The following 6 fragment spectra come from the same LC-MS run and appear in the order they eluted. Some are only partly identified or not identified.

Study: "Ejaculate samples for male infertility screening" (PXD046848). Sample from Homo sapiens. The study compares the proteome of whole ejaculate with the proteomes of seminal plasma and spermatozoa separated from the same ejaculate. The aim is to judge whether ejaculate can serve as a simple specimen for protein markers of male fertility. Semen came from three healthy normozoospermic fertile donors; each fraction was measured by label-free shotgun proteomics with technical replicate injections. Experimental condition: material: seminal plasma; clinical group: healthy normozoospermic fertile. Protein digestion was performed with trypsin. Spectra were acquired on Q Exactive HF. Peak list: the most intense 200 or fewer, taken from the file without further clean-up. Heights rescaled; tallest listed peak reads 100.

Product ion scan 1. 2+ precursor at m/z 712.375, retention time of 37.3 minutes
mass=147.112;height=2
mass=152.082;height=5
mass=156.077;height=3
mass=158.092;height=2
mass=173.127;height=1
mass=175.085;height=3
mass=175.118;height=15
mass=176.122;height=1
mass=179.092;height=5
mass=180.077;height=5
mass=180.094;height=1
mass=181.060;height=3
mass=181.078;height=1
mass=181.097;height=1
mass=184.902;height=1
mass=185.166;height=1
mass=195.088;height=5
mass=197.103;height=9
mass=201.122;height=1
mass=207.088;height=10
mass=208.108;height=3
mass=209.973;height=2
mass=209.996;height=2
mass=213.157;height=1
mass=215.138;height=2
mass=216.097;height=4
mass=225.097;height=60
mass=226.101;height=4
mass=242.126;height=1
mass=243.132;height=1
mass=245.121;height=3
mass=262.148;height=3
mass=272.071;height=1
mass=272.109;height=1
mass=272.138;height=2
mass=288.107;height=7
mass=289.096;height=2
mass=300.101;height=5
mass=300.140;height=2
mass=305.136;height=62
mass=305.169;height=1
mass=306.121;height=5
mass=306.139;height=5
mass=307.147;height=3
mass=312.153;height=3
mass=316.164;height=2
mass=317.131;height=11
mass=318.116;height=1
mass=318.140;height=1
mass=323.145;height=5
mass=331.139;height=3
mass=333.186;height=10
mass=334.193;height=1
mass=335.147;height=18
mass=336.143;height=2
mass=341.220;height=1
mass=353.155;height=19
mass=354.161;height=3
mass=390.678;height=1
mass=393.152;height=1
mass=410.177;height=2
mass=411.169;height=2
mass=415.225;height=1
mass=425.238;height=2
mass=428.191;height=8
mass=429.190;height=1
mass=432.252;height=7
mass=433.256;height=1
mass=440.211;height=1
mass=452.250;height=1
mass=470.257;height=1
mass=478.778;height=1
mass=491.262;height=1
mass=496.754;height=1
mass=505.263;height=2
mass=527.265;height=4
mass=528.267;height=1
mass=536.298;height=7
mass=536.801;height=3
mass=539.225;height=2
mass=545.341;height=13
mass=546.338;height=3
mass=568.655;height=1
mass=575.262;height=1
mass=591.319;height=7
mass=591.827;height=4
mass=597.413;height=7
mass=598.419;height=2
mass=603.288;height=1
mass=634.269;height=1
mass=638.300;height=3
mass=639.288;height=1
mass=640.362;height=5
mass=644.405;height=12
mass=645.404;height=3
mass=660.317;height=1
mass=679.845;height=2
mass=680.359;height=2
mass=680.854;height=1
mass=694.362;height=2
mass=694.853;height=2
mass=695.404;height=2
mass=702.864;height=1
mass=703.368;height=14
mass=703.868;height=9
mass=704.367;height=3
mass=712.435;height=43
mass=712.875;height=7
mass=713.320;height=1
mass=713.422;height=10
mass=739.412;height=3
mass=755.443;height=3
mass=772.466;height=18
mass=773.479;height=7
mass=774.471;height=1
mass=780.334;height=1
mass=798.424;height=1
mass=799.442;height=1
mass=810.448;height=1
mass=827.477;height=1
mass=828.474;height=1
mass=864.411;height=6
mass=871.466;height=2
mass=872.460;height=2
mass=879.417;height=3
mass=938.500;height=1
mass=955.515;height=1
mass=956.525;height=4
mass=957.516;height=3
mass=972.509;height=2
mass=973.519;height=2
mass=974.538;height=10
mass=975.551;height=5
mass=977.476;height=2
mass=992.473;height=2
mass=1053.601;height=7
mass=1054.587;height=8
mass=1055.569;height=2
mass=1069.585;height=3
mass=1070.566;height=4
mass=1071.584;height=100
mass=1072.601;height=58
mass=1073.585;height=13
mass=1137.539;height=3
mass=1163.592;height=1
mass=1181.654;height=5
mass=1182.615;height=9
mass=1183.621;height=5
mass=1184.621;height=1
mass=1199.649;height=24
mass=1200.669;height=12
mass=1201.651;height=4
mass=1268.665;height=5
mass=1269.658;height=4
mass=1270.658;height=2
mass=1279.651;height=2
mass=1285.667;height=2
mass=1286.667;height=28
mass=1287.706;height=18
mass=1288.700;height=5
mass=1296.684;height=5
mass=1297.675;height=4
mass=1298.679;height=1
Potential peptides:
1. HSQPW(+15.99)QVLVASR, 75%
Fragment matches: y1-NH3 (158.092), y1 (175.118), y1 iso1 (176.122), a2 (197.103), b2-H2O (207.088), int VL (213.157), int SQ (216.097), b2 (225.097), b2 iso1 (226.101), y2-NH3 (245.121), y2 (262.148), y3-NH3 (316.164), int W(+15.99)Q (331.139), y3 (333.186), y3 iso1 (334.193), b3-H2O (335.147), b3 (353.155), b3 iso1 (354.161), b6(2+) (390.678), y4-NH3 (415.225), int QPW(+15.99) (428.191), int QPW(+15.99) iso1 (429.190), y4 (432.252), y4 iso1 (433.256), b7(2+) (440.211), b8(2+) (496.754), y9(2+) (536.298), y9(2+) iso1 (536.801), y5 (545.341), y10-H2O(2+) (591.319), b5-H2O (634.269), y6 (644.405), y6 iso1 (645.404), precursor-H2O(2+) (703.368), precursor-H2O(2+) iso1 (703.868), precursor-H2O(2+) iso2 (704.367), int PW(+15.99)QVLV (739.412), y7-NH3 (755.443), y7 (772.466), b6 (780.334), b7 (879.417), y8-H2O (956.525), y8-NH3 (957.516), y8 (974.538), y9 (1071.584), y10-NH3 (1182.615), y10-NH3 iso1 (1183.621), y10-NH3 iso2 (1184.621), y10 (1199.649), y11-H2O (1268.665), y11-H2O iso1 (1269.658), y11-H2O iso2 (1270.658), y11 (1286.667)

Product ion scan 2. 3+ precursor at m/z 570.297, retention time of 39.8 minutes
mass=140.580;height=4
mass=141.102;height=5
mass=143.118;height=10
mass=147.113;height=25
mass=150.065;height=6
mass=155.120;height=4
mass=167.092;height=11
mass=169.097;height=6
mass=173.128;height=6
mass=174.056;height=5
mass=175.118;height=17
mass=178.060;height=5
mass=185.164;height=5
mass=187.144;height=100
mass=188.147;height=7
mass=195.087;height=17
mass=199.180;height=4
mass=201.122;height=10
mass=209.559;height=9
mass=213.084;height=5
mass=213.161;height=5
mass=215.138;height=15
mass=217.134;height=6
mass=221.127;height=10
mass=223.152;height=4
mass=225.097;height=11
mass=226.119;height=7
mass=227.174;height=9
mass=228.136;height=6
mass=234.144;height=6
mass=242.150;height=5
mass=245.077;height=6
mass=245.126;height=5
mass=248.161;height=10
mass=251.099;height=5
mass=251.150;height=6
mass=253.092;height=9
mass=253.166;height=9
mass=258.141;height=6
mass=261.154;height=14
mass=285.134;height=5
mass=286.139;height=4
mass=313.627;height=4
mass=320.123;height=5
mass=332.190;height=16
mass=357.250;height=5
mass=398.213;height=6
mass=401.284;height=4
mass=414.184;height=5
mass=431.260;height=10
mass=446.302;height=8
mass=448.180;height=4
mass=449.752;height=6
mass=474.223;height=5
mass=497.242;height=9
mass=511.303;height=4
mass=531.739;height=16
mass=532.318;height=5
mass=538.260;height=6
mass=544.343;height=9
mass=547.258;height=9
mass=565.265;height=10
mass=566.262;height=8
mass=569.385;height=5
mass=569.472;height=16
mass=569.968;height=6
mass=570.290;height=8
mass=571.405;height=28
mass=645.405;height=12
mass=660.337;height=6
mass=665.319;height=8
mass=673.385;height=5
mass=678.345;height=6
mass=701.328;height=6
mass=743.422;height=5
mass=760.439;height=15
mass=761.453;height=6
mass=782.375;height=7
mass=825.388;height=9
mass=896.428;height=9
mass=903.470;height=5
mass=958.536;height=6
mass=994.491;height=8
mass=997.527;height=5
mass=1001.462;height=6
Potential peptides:
1. QSSYVLQTEELVANK, 99%
Elemental formula: C74H121N19O27
Fragment matches: y1 (147.113), y2 (261.154), y3 (332.190), y4 (431.260), b4-H2O (448.180), y5 (544.343), b5-H2O (547.258), b5 (565.265), b6-H2O (660.337), y6 (673.385), b6 (678.345), y8 (903.470)

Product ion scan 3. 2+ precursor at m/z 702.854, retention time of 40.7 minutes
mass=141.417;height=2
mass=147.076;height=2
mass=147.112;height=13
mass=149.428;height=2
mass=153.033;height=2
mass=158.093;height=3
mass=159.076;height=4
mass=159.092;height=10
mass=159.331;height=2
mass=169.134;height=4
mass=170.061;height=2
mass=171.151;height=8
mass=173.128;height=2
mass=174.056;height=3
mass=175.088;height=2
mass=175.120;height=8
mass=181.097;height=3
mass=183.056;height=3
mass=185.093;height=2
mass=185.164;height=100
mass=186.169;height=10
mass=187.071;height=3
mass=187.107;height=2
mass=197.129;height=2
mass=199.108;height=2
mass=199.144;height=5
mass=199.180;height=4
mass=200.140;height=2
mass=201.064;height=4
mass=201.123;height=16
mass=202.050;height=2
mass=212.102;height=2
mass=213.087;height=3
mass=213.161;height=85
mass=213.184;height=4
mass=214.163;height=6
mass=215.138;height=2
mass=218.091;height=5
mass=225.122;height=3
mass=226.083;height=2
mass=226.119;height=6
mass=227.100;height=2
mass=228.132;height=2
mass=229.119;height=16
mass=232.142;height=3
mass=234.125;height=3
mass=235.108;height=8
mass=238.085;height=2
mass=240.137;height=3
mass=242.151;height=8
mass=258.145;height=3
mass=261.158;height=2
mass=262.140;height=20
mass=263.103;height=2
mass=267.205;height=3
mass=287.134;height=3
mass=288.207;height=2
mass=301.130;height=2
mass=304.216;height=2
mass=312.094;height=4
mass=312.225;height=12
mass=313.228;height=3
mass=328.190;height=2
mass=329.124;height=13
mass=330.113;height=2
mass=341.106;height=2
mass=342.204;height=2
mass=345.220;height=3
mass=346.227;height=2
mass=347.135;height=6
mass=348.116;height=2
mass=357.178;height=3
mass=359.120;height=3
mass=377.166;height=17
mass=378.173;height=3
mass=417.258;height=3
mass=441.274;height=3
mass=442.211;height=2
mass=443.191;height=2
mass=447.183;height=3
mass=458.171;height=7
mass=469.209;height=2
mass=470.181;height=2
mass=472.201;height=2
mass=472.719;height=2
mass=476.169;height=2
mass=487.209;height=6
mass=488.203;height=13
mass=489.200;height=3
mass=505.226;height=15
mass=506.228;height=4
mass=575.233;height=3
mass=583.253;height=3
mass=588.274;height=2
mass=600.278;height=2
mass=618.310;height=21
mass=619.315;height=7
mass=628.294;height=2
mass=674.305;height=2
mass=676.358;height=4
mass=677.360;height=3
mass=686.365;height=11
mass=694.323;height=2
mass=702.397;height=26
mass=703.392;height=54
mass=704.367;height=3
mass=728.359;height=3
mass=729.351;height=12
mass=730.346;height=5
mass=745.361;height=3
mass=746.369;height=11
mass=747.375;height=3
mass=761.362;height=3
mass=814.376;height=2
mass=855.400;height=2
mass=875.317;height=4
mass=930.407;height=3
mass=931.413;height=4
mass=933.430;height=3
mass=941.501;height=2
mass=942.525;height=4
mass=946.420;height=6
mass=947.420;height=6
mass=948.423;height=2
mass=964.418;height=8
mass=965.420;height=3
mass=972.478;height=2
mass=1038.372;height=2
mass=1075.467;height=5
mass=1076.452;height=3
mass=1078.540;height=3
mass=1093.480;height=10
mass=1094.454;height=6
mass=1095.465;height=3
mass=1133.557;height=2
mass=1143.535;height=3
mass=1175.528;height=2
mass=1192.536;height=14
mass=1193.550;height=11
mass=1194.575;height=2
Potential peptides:
1. LVVEW(+31.99)QLQDDK, 90%
Elemental formula: C62H97N15O22
Fragment matches: y1 (147.112), W immonium (159.092), int VV-CO (171.151), a2 (185.164), a2 iso1 (186.169), int VV (199.144), int VE-CO (201.123), b2 (213.161), b2 iso1 (214.163), int VE (229.119), int QL (242.151), y2 (262.140), b3 (312.225), b3 iso1 (313.228), int W(+31.99)Q (347.135), int LQD (357.178), int QDD (359.120), y3 (377.166), b4 (441.274), int LQDD (472.201), y4-H2O (487.209), y4-NH3 (488.203), y4 (505.226), y4 iso1 (506.228), y9-NH3(2+) (588.274), y5 (618.310), y5 iso1 (619.315), y6-H2O (728.359), y6-NH3 (729.351), y6 (746.369), y6 iso1 (747.375), y7-H2O (946.420), y7-H2O iso1 (947.420), y7-H2O iso2 (948.423), y8-H2O (1075.467), y8-NH3 (1076.452), y8 (1093.480), y9-NH3 (1175.528), y9 (1192.536)

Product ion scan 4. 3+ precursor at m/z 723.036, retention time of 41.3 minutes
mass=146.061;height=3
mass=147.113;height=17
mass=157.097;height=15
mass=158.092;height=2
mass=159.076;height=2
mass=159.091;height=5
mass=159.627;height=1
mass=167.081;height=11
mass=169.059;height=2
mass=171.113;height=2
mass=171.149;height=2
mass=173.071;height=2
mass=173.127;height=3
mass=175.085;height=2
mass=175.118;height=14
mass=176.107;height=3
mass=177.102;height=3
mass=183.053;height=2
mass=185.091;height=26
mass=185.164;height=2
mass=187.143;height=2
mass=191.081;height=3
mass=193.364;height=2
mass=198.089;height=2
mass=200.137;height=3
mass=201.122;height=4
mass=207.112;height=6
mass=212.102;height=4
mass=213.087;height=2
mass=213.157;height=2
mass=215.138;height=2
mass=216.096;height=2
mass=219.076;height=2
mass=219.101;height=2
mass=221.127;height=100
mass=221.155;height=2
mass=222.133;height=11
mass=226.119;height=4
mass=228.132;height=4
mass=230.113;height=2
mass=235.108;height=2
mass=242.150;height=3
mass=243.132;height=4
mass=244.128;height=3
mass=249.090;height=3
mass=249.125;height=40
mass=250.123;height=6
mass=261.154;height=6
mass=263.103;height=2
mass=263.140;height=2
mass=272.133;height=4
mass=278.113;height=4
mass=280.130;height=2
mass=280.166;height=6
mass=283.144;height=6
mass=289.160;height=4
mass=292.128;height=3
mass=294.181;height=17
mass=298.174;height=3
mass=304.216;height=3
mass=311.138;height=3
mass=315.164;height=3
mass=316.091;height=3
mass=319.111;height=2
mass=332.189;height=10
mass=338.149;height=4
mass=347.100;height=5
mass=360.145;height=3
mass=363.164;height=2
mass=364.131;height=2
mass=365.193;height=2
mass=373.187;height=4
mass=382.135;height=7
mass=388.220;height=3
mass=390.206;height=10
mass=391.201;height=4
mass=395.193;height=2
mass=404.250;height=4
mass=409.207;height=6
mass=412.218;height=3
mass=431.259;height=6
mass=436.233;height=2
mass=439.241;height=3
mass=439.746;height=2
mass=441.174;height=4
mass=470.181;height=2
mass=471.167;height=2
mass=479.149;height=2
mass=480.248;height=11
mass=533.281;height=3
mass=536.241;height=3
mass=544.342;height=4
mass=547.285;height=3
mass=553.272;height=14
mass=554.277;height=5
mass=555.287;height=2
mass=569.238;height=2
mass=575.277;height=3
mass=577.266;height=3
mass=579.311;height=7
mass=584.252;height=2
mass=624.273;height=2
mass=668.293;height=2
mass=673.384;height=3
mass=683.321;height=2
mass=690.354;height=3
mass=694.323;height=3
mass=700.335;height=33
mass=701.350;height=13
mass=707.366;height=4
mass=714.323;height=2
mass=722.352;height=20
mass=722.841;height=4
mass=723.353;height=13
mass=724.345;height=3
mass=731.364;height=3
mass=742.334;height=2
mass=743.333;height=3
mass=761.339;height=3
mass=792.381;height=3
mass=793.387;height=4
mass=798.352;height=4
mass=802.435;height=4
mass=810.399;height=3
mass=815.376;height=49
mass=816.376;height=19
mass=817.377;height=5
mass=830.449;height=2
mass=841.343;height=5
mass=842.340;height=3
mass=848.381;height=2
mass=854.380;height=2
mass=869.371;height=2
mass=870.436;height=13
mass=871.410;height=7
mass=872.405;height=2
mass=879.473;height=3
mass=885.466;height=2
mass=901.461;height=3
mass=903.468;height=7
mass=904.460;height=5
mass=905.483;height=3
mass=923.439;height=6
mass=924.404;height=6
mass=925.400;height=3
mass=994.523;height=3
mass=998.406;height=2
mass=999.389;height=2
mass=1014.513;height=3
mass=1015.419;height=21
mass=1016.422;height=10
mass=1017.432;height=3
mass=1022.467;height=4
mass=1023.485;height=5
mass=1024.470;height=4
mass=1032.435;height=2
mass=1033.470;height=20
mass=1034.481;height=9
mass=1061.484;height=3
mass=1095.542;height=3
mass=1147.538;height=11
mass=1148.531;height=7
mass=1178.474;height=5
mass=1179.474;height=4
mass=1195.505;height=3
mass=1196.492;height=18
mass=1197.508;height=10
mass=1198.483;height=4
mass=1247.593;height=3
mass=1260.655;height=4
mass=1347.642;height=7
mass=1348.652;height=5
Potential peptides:
1. KQGGSQ(+0.98)SSYVLQTEELVANK, 35%
2. KQ(+0.98)GGSQSSYVLQTEELVANK, 25%
Fragment matches under the best match: y1 (147.113), b4-H2O(2+) (177.102), y2-NH3 (244.128), y2 (261.154), y3-NH3 (315.164), y3 (332.189), y4 (431.259), y5 (544.342), y6 (673.384), b13(2+) (683.321), b8-H2O (743.333), b8 (761.339), y7 (802.435), y8-H2O (885.466), y8 (903.468), b9 (924.404), b9 iso1 (925.400), y9-NH3 (1014.513), b10 (1023.485), b12-NH3 (1247.593), b13-H2O (1347.642), b13-H2O iso1 (1348.652)

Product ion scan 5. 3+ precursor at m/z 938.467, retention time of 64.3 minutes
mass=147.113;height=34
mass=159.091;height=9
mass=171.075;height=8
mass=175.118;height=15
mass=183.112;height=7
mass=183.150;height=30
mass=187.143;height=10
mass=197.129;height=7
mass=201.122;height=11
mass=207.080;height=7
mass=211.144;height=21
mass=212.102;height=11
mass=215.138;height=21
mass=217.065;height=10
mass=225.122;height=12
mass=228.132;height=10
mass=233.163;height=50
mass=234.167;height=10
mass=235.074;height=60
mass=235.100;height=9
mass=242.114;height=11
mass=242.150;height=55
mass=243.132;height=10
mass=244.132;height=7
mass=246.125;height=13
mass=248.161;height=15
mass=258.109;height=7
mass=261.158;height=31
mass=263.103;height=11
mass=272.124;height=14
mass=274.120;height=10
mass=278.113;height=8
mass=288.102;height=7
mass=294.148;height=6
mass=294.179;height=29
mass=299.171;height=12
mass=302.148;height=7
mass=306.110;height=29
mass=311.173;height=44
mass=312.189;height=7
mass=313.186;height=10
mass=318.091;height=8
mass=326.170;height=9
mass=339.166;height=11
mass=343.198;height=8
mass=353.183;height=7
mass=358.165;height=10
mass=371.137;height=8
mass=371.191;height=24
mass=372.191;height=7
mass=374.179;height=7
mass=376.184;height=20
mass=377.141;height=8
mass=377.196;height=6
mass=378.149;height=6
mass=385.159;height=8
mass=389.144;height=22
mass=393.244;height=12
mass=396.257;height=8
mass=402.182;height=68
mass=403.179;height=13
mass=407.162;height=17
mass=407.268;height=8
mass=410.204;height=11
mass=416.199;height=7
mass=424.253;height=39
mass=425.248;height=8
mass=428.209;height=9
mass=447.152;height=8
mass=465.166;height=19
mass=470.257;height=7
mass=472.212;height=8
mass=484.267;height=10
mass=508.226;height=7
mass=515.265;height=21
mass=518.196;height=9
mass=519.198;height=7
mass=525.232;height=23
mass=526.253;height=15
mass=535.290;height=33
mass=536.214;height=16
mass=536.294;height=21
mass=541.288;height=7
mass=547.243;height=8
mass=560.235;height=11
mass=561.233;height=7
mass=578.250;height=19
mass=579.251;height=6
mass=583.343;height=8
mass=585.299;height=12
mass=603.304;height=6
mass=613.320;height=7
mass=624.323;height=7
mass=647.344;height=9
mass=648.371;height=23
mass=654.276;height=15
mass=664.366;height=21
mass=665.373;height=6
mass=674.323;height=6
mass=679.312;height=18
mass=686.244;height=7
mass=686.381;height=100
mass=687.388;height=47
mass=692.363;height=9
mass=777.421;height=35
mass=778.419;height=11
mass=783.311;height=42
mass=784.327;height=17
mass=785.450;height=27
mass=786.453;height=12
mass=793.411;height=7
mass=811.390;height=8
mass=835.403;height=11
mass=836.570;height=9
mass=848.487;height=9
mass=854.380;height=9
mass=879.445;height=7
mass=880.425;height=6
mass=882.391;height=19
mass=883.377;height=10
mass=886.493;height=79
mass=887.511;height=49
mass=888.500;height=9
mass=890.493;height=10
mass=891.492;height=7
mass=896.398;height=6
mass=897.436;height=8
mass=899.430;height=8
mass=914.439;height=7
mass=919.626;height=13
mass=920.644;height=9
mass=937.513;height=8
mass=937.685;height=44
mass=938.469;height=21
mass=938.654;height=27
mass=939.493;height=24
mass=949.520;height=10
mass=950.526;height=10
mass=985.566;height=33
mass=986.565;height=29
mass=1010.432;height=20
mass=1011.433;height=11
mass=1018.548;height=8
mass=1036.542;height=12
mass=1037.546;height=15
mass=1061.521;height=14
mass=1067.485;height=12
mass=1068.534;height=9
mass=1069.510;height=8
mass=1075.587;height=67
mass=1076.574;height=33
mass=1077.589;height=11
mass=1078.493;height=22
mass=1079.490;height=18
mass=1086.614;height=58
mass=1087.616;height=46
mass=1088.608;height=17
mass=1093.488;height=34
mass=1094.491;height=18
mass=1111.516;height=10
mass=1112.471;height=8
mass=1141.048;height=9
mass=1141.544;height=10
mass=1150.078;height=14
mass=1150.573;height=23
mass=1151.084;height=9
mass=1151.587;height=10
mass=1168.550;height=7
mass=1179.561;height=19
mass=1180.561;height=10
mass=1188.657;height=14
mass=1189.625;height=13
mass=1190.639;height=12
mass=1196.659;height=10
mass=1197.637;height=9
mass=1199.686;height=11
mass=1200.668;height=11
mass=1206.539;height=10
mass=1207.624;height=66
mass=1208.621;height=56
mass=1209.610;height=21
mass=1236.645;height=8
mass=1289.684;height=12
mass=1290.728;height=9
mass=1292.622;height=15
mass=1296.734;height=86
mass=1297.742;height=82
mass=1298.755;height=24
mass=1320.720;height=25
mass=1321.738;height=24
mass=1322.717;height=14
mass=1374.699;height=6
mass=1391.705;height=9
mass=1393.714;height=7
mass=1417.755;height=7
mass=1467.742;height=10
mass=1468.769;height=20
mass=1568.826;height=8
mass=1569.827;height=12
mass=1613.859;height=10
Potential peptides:
1. IQC(+57.02)LPPSQDEEVQTIGQIELC(+71.04)LTK, 40%
Fragment matches: y1 (147.113), b2-NH3 (225.122), b2 (242.150), y2 (248.161), a3 (374.179), b3-NH3 (385.159), b3 (402.182), b4 (515.265), y4 (535.290), y4 iso1 (536.294), y5 (648.371), y6 (777.421), y6 iso1 (778.419), y15-NH3(2+) (879.445), y7 (890.493), y7 iso1 (891.492), precursor(3+) (938.469), y8 (1018.548), y9 (1075.587), y20(2+) (1150.078), y20(2+) iso1 (1150.573), y20(2+) iso2 (1151.084), y20(2+) iso3 (1151.587), b10 (1168.550), y10 (1188.657), y21-H2O(2+) (1197.637), y12 (1417.755)

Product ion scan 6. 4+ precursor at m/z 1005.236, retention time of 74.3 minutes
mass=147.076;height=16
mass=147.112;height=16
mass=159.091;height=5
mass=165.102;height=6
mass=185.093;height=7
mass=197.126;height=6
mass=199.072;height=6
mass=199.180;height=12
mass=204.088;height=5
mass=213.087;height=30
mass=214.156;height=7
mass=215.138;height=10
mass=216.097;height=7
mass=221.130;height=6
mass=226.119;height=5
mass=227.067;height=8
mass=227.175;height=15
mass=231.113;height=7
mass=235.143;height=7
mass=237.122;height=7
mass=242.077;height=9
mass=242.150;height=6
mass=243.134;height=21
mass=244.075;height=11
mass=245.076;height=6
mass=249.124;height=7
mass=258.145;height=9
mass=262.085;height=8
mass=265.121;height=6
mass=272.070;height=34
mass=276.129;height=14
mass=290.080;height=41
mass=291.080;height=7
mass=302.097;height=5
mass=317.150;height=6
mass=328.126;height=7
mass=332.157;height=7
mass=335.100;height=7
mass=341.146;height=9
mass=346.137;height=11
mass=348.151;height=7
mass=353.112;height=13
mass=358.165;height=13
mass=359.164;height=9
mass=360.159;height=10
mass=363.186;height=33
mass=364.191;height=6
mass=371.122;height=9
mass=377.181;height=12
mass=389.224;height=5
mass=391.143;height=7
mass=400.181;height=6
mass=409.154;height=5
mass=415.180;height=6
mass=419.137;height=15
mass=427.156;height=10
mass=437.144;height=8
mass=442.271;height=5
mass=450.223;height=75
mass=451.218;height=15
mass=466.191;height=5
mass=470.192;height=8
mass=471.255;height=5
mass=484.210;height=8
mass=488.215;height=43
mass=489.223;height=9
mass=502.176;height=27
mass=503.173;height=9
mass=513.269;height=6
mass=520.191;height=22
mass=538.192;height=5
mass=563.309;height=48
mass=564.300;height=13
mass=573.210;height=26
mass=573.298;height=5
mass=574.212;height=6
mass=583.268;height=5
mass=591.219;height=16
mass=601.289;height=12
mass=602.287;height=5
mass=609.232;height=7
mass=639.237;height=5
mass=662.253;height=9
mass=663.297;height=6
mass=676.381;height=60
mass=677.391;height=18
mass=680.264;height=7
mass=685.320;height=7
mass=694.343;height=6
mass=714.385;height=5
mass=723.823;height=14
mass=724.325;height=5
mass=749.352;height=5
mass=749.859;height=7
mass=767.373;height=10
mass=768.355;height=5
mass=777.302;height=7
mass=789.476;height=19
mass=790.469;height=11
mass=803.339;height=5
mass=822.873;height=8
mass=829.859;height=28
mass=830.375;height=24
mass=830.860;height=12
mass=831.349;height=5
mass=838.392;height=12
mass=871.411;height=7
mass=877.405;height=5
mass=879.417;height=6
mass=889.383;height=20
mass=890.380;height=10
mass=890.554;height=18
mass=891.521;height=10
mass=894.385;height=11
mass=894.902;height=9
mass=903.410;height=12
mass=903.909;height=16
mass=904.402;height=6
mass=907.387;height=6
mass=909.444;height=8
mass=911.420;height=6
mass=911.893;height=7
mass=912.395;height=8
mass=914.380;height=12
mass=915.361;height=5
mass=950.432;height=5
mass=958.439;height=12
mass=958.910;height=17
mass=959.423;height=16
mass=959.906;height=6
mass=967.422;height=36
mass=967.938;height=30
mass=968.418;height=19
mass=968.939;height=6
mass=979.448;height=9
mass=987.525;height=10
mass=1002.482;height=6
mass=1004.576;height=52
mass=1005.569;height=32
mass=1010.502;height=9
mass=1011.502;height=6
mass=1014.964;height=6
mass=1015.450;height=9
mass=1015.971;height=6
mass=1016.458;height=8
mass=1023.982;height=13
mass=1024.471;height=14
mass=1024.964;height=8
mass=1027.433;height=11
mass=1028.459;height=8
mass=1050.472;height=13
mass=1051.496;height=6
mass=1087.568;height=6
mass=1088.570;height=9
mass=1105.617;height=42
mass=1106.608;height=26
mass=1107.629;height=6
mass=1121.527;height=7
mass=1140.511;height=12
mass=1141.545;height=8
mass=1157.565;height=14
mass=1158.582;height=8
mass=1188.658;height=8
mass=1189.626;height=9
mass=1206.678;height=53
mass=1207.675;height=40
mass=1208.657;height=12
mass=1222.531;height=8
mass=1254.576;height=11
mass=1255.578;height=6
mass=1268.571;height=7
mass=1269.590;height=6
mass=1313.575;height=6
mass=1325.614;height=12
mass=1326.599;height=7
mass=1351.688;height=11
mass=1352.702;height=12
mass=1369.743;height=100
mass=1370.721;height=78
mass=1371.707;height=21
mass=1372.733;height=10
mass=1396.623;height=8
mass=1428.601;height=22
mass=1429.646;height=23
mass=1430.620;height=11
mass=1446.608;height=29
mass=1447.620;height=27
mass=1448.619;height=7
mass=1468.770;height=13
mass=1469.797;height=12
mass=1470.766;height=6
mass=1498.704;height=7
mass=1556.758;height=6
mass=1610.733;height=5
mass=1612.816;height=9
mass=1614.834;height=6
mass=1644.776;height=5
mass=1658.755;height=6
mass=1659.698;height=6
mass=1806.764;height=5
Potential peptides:
1. EC(+57.02)FTAANLIHSSDPDFQILEDGSVYTTNTILLSSEK selected as M+2, 98%
Elemental formula: C175H271N43O63S
Fragment matches: y1 (147.112), int DP-CO (185.093), int TI-H2O (197.126), int LI-CO (199.180), int DP (213.087), int QI-CO (214.156), int TI (215.138), int TN (216.097), int FT-CO (221.130), int ED-H2O (227.067), int LI (227.175), int FT-H2O (231.113), int QI (242.150), int LE (243.134), int ED (245.076), int FT (249.124), y2-H2O (258.145), a2 (262.085), b2-H2O (272.070), b2 (290.080), b2 iso1 (291.080), int EDG (302.097), y3 (363.186), y3 iso1 (364.191), a3 (409.154), int LEDG (415.180), b3-H2O (419.137), int HSSD (427.156), b3 (437.144), y4 (450.223), int SVYT (451.218), int PDFQ (488.215), int PDFQ iso1 (489.223), b4-H2O (520.191), b4 (538.192), y5 (563.309), b5-H2O (591.219), b5 (609.232), b6-H2O (662.253), y6 (676.381), y6 iso1 (677.391), b6 (680.264), int PDFQIL (714.385), b13(2+) (723.823), b13(2+) iso1 (724.325), b7-NH3 (777.302), y7 (789.476), b15(2+) (829.859), b8-H2O (889.383), b8-H2O iso1 (890.380), b16-H2O(2+) (894.385), b16(2+) (903.410), b16(2+) iso1 (903.909), b8 (907.387), b17-NH3(2+) (958.910), b17(2+) (967.422), y9-NH3 (987.525), b9-H2O (1002.482), b18-H2O(2+) (1014.964), b18-NH3(2+) (1015.450), b18(2+) (1023.982), y10-NH3 (1088.570), y10 (1105.617), b10-NH3 (1140.511), y11-H2O (1188.658), y11-NH3 (1189.626), y11 (1206.678), y11 iso1 (1207.675), b22-NH3(2+) (1222.531), b12-H2O (1313.575), y12-H2O (1351.688), y12-NH3 (1352.702), y12 (1369.743), b25-H2O(2+) (1396.623), b13-H2O (1428.601), b13 (1446.608), b13 iso1 (1447.620), b13 iso2 (1448.619), y13 (1468.770), y27(2+) (1498.704), y15 (1612.816)